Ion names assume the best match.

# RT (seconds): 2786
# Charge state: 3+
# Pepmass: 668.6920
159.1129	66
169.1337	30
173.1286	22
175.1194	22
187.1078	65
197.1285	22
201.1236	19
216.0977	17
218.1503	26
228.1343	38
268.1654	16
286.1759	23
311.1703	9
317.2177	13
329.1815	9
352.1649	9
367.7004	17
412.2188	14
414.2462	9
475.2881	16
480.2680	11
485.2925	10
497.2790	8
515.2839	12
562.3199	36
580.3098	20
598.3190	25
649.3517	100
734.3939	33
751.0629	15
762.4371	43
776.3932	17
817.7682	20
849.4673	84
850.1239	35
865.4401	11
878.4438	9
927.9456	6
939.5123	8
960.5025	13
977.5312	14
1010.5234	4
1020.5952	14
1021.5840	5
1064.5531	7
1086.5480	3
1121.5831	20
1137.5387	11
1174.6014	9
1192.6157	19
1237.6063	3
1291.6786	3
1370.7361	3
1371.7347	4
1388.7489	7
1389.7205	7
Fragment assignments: 649.3517 is y7; 849.4673 is y9; 159.1129 is y3++; 187.1078 is b2; 762.4371 is y8; 228.1343 is int(VQ); 562.3199 is y6; 169.1337 is int(PV-CO); 218.1503 is y2; 598.3190 is b6-H2O; 286.1759 is b3; 197.1285 is int(PV); 1121.5831 is y12; 1192.6157 is y13; 201.1236 is y2-NH3; 216.0977 is int(SQ); 475.2881 is y5; 268.1654 is b3-H2O; 977.5312 is y10; 412.2188 is int(PVAGS); 960.5025 is y10-NH3; 317.2177 is y3; 515.2839 is b5; 1174.6014 is y13-H2O; 311.1703 is int(VQT-H2O); 329.1815 is int(VQT); 1388.7489 is y15; 1064.5531 is y11; 1010.5234 is b11-NH3; 1371.7347 is y15-H2O isotope; 1291.6786 is y14; 1370.7361 is y15-H2O
Candidates, best first:
1. SVVQTTPVAGSQSLSSGTVAK - very high
Mods: none | Theoretical neutral mass: 2003.0535 Da | Mass error: +0.3 ppm | Intensity explained: 71% | Bonds covered: 16 of 20 | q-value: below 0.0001 | From protein: Serine/arginine repetitive matrix protein 2 (Srrm2, Q8BTI8) | Location: 2416-2436 | Precursor neutral mass: 2003.054 Da | Residues the ladder does not order: S1-V2, Q4-T5, G17-T18, A20-K21
Apparently also in the isolation window: FGFVDAQKEDMPPEHVR (3+, m/z 667.99): 175.1194 is y1; 352.1649 is b3; 734.3939 is y6; 865.4401 is y7; 1237.6063 is y10

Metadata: The sample was taken from Mus musculus. Conditions of this sample: material: nuclear extract; extract: GFP-trap immunoprecipitate. Enzyme: trypsin. Peptides were fragmented with HCD and the spectra were recorded on Q Exactive HF-X.